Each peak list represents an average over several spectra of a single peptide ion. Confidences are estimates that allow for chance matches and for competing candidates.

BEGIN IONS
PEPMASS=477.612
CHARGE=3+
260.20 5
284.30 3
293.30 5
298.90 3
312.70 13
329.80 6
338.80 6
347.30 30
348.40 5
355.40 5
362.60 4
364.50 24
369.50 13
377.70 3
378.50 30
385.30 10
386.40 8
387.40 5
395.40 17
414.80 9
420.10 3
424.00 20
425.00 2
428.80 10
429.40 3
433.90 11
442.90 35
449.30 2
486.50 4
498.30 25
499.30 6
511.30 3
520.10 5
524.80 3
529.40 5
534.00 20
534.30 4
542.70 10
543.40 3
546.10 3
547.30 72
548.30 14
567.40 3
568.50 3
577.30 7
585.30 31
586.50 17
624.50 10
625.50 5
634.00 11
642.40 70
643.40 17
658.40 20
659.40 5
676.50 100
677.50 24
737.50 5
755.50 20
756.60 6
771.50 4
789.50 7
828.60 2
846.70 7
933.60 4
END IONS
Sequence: RDLLSGLESLSLK [0.99]
Modified residues: none | Formula: C62H111N17O21 | Theoretical neutral mass: 1429.8140 Da | Bonds covered: 9 of 12 | Protein: Eukaryotic translation initiation factor 4 gamma (tif471, Q10475) | Position in protein: 772-784 | Taxon: Schizosaccharomyces pombe
Peak annotations: y2 260.20; b6-H2O++ 312.70; y6++ 338.80; y3 347.30; b7-H2O++ 369.50; b7++ 378.50; b3 385.30; y7++ 395.40; y8-H2O++ 414.80; y8++ 424.00; b8-H2O++ 433.90; b8++ 442.90; b9++ 486.50; b4 498.30; b4 13C 499.30; y5-H2O 529.40; b10-H2O++ 534.00; b10++ 542.70; y5 547.30; y5 13C 548.30; b5-H2O 567.40; b5 585.30; b12-H2O++ 634.00; b6 642.40; b6 13C 643.40; y6-H2O 658.40; y6 676.50; y6 13C 677.50; b7-H2O 737.50; b7 755.50; b7 13C 756.60; y7-H2O 771.50; y7 789.50; y9 933.60

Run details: The sample derives from Schizosaccharomyces pombe. The fragments were produced by CID. Fragment masses are of low resolution, good to about 0.5 m/z.